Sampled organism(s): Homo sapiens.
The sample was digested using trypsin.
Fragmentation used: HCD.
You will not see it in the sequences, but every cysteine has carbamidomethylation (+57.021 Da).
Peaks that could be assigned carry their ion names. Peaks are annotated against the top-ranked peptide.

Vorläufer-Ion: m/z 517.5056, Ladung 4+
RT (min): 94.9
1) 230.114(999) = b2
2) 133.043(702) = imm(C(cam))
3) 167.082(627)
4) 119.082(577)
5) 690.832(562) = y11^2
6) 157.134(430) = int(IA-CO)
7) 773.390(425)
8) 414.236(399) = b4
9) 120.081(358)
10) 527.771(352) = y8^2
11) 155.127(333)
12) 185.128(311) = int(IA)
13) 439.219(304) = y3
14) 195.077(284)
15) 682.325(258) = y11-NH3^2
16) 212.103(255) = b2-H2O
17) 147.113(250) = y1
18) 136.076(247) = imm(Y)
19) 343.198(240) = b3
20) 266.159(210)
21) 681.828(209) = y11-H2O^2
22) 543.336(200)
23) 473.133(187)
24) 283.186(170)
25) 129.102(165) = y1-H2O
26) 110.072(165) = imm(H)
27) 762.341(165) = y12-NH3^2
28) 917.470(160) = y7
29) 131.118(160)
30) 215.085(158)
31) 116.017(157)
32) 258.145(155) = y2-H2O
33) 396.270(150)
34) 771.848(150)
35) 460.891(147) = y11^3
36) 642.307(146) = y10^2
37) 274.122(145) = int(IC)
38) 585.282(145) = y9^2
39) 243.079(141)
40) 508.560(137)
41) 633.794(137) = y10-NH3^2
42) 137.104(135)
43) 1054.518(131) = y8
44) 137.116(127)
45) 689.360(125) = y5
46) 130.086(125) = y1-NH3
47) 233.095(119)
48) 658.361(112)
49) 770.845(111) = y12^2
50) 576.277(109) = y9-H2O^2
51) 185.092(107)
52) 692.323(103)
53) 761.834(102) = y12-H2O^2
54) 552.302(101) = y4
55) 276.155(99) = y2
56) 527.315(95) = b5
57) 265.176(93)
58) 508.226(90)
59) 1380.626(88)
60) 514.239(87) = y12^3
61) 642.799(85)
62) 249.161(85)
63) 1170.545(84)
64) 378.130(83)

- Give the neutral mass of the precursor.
  The value is 2065.993 Da, the product of (m/z − 1.00728) and 4.

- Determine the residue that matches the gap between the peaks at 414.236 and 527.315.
  The residue mass of leucine or isoleucine (L/I) is 113.084, which matches the gap of 113.079.

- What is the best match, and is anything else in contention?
  1. TQIAICPNN[+0.9840]HEVHIYEK (prob. 90%)
2. TQIAICPN[+0.9840]NHEVHIYEK (prob. 5%)
Localization is not certain.

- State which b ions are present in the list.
  b2, b3, b4 and b5.

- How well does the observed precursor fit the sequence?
  With a calculated m/z of 517.5046, the error comes to +2.0 ppm.

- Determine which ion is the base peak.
  For m/z 230.114, the assignment is b2: the first 2 residues (TQ), charge 1+.